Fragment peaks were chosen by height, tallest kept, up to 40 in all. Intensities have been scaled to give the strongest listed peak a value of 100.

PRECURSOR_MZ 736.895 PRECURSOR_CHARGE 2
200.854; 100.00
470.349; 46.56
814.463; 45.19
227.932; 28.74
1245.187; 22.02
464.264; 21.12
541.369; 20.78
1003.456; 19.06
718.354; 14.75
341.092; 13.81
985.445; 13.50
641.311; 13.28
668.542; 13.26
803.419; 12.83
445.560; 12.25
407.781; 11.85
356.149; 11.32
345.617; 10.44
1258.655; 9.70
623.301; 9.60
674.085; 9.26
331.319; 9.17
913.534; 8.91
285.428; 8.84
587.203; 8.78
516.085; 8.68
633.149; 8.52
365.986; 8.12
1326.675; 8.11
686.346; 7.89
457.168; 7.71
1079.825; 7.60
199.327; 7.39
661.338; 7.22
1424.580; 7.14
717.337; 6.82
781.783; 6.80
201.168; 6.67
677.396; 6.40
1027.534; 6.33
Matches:
- TIDETVSGQ[Deamidated]APILK 85%
Elemental formula: C64H109N15O24
Matched intensity: 23%
Taxon: Bombyx mori
Fragment annotation:
200.854; 100.00 none
470.349; 46.56 none
814.463; 45.19 y8
227.932; 28.74 none
1245.187; 22.02 none
464.264; 21.12 none
541.369; 20.78 y5
1003.456; 19.06 b10
718.354; 14.75 none
341.092; 13.81 none
985.445; 13.50 b10-H2O
641.311; 13.28 b6-H2O
668.542; 13.26 none
803.419; 12.83 none
445.560; 12.25 none
407.781; 11.85 none
356.149; 11.32 none
345.617; 10.44 none
1258.655; 9.70 y12
623.301; 9.60 none
674.085; 9.26 none
331.319; 9.17 none
913.534; 8.91 y9
285.428; 8.84 none
587.203; 8.78 none
516.085; 8.68 none
633.149; 8.52 none
365.986; 8.12 none
1326.675; 8.11 b13
686.346; 7.89 none
457.168; 7.71 none
1079.825; 7.60 none
199.327; 7.39 none
661.338; 7.22 none
1424.580; 7.14 none
717.337; 6.82 none
781.783; 6.80 none
201.168; 6.67 none
677.396; 6.40 none
1027.534; 6.33 none

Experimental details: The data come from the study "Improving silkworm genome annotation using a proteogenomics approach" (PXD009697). The sample analysed here came from Bombyx mori. The peptides come from proteins digested with trypsin. Instrument = LTQ Orbitrap.